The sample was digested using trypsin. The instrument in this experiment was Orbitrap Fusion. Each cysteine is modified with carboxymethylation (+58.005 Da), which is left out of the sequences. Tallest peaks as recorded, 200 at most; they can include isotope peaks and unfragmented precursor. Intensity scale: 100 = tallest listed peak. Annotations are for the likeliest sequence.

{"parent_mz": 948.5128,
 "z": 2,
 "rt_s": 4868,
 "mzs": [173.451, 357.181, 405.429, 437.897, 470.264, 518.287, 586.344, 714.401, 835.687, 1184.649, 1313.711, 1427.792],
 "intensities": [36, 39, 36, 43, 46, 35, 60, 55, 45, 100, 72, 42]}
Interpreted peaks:
| m/z | ion |
|---|---|
| 714.401 | y7 |
| 1184.649 | y13 |
| 357.181 | b3 +EVQ |
| 470.264 | b4 +L |
Candidates:
1. EVQLLESGGGLVQPGGSLR - 0.60
2. another sequence or form - 0.40
Observed mass: 1895.011 Da